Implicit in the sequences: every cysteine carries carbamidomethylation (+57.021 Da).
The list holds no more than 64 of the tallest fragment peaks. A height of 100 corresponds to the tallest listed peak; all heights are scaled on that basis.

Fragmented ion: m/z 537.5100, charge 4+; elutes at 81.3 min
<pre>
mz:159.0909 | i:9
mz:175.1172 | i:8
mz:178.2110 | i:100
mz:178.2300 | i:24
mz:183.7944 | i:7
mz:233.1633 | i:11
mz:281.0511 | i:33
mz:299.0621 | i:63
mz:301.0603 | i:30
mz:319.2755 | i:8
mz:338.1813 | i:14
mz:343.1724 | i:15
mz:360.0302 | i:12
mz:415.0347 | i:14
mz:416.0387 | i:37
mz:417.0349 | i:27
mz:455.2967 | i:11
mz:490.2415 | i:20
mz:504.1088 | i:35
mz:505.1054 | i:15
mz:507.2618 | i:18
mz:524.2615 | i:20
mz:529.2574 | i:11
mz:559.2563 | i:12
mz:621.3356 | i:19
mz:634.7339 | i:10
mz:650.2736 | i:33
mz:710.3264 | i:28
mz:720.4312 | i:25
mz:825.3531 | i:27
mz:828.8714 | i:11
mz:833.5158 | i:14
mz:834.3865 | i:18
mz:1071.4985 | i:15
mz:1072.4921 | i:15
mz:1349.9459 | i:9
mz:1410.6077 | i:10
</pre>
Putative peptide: RGEFCIAK[GG]FVDGEWYR [firm]
Modified residues: a diglycine remnant of ubiquitin on K8 | Calculated monoisotopic mass: 2146.0054 Da | Matched intensity: 26% | Source protein: Staphylococcal nuclease domain-containing protein 1 (SND1, Q7KZF4) | Taxon: Homo sapiens | Stretches of unproven order: R1-E3, I6-A7, F9-V10, G12-E13
Interpreted peaks: y1 = 175.1172 | y2 = 338.1813 | y3 = 524.2615 | y5 = 710.3264 | y6 = 825.3531 | y8 = 1071.4985 | b3 = 343.1724 | b4 = 490.2415 | b5 = 650.2736 | b7 = 834.3865 | immonium W = 159.0909

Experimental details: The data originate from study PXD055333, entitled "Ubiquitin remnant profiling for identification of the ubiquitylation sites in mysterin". Sample from Homo sapiens. Protein cleavage by trypsin. Data were collected with HCD fragmentation on Orbitrap Fusion Lumos.